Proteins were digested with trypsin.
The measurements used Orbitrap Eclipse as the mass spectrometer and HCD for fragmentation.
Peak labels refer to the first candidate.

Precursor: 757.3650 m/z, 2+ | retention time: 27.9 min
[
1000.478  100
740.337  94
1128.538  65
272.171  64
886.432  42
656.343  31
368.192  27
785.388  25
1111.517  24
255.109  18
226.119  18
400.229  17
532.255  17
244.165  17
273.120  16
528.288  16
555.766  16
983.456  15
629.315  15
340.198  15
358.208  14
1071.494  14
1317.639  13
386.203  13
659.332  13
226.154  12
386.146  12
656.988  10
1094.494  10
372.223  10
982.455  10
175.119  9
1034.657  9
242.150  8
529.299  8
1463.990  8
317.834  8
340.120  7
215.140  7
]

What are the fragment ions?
{"y1": 175.12, "int(TL)": 215.14, "int(QP)": 226.12, "int(LQ)": 242.15, "b4-H2O": 255.11, "y2": 272.17, "b4": 273.12, "a5": 358.21, "b5-H2O": 368.19, "b5": 386.20, "y3": 400.23, "y4": 528.29, "y9-H2O++": 555.77, "y5": 656.34, "y6": 785.39, "y7": 886.43, "y8-NH3": 983.46, "y8": 1000.48, "y9-NH3": 1111.52, "y9": 1128.54}

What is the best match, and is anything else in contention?
GGGTLQNTEQQQPR
Reliability: 99%

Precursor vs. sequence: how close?
Referenced to the computed m/z of 757.3713, the error is -8.3 ppm.

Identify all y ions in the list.
y1, y2, y3, y4, y5, y6, y7, y8 and y9.

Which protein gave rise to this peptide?
Leucine-rich repeat flightless-interacting protein 1 isoform X16 (Lrrfip1, A0A9J7K4B1), residues 344 to 357 (not unique: other genes encoding it, 2).

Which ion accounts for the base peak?
The ion y8 accounts for m/z 1000.478: the last 8 residues (NTEQQQPR), charge 1+.